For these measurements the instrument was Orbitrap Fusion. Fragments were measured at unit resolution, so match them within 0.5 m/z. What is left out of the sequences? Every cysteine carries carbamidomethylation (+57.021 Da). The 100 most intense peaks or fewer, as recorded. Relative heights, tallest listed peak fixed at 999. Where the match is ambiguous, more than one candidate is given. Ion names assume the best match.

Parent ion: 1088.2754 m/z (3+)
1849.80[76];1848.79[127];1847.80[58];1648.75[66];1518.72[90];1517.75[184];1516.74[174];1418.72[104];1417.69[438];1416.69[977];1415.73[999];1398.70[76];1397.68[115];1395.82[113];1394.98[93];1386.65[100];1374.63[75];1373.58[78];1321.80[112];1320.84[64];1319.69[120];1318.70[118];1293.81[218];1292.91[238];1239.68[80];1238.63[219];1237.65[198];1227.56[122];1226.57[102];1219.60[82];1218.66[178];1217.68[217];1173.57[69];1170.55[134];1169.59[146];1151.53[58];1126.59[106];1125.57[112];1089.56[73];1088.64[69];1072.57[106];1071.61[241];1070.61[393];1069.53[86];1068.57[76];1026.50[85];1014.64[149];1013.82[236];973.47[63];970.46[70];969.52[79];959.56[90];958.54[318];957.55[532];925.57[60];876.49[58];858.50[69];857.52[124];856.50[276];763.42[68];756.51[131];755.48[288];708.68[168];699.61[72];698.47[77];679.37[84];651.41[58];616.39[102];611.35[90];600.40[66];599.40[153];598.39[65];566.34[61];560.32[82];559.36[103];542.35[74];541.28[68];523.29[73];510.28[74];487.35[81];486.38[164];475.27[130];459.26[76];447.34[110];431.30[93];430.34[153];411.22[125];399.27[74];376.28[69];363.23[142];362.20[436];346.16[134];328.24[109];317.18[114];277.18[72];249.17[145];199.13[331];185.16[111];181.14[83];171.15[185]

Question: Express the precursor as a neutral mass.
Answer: Evaluating 3 × (m/z − 1.00728) gives 3261.804 Da.

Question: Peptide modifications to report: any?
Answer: Modified: yes (a heavy SILAC label on K10 and a heavy SILAC label on R30).

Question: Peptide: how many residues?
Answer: 30 residues in total.

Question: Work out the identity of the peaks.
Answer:
- 185.16: y1+ +R[+10.0083]
- 399.27: y3+ +TL
- 486.38: y4+ +S
- 599.40: y5+ +L
- 698.47: y6+ +V
- 755.48: y7+ +G
- 856.50: y8+ +T
- 957.55: y9+ +T
- 1070.61: y10+ +L
- 1217.68: y11+ +F
- 1318.70: y12+ +T
- 1415.73: y13+ +P
- 708.68: y13++
- 1516.74: y14+ +T
- 1013.82: y19++
- 1292.91: y24++
- 1394.98: y26++ +FG
- 199.13: b2+ +VV
- 362.20: b3+ +Y
- 475.27: b4+ +I
- 679.37: b6+ +FG
- 1237.65: b11+
- 973.47: b18++
- 181.14: b2-H2O+
- 171.15: a2+
- 651.41: a6+
- 363.23: b3+ isotope
- 600.40: y5+ isotope
- 756.51: y7+ isotope
- 857.52: y8+ isotope
- 958.54: y9+ isotope
- 1071.61: y10+ isotope
- 1218.66: y11+ isotope
- 1319.69: y12+ isotope
- 1416.69: y13+ isotope
- 1517.75: y14+ isotope

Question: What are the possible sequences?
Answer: VVYIFGPPVK[+8.0142]EPPTDVTPTFLTTGVLSTLR[+10.0083], probability 0.99

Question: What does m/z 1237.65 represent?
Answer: What appears at m/z 1237.65 is b11+, namely the first 11 residues (VVYIFGPPVKE), charge 1+.

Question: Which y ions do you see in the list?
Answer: y1, y3, y4, y5, y6, y7, y8, y9, y10, y11, y12, y13, y14, y19, y24 and y26.

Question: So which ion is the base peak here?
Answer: Peak m/z 1415.73 -> y13+: the last 13 residues (PTFLTTGVLSTLR), charge 1+.